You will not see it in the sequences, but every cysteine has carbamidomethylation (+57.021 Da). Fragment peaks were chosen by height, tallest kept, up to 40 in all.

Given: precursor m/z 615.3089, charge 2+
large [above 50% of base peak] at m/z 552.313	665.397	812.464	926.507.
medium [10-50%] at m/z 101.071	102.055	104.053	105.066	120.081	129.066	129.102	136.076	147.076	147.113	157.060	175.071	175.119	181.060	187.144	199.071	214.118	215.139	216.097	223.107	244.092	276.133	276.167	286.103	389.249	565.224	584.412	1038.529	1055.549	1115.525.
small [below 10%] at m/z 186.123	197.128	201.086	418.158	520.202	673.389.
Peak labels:
552.313,y4
665.397,y5
926.507,y7
812.464,y6
120.081,F immonium
102.055,E immonium
216.097,internal EN-CO
147.076,a2
136.076,Y immonium
1055.549,y8
389.249,y3
286.103,b3-H2O
175.119,y1
175.071,b2
157.060,b2-H2O
187.144,internal LT-CO
276.167,y2
565.224,b5
215.139,internal LT
244.092,internal EN
1038.529,y8-NH3
197.128,internal LT-H2O
418.158,b4
Candidates, best first: {"SSENFIYLTR": "almost certain"}
Mods: none | Error: -4.5 ppm | Explained intensity: 73% | Cleavages seen: 8 of 9 | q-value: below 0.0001 | Neutral mass: 1228.603 Da

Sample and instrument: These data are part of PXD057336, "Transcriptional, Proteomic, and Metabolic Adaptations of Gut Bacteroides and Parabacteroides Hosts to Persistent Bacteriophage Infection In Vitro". Proteins were subjected to digestion with trypsin. Precursors were fragmented using HCD; instrument: Orbitrap Exploris 480.